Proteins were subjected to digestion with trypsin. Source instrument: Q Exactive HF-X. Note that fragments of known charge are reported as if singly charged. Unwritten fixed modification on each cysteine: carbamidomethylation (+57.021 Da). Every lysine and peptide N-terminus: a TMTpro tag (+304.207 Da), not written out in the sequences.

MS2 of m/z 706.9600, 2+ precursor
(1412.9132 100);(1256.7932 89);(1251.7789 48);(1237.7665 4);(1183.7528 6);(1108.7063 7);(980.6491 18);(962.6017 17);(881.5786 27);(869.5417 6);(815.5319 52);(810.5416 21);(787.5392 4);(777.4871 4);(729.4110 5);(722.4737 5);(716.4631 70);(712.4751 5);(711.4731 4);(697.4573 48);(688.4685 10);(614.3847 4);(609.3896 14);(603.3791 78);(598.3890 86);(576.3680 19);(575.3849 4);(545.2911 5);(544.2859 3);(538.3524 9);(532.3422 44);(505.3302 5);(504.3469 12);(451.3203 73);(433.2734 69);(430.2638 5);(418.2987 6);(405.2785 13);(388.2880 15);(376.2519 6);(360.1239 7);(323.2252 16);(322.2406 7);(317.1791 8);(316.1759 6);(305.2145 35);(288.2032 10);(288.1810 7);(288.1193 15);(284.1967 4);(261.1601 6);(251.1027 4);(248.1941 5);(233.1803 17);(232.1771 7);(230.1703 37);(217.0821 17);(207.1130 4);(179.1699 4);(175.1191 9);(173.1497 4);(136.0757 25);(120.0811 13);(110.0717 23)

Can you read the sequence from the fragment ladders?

The precursor, m/z 706.9600 with charge state 2+, has neutral mass 1411.905 Da.

Series: y; read from: C-terminus; start: water plus a proton (19.018):
y1 451.3203: +432.3025 = K(+304.21)
y2 598.3890: +147.0687 = F
y3 697.4573: +99.0683 = V
y4 810.5416: +113.0843 = L/I
y5 881.5786: +71.0370 = A
y6 980.6491: +99.0705 = V
Taking the last y ion from MH+ leaves 432.26 = Q with the terminal +304.21

b ladder as read from the N-terminus, with a proton (1.007) as the base:
b1 433.2734: +432.2661 = Q with the terminal +304.21
b2 532.3422: +99.0688 = V
b3 603.3791: +71.0369 = A
b4 716.4631: +113.0840 = L/I
b5 815.5319: +99.0688 = V
b6 962.6017: +147.0698 = F
The gap from the last b ion to the whole peptide (MH+, less water) is 432.30, which corresponds to K(+304.21)

Match = QVAIVFK, mass (calc.) = 1411.905 Da. The ladders do not distinguish L from I.

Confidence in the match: 99%
Marked peaks: 120.0811 [Imm-F], 284.1967 [internal VAI], 305.2145 [tag ion], 405.2785 [a1], 433.2734 [b1], 451.3203 [y1], 504.3469 [a2], 532.3422 [b2], 575.3849 [a3], 598.3890 [y2], 603.3791 [b3], 688.4685 [a4], 697.4573 [y3], 716.4631 [b4], 787.5392 [a5], 810.5416 [y4], 815.5319 [b5], 881.5786 [y5], 962.6017 [b6], 980.6491 [y6], 1412.9132 [prec]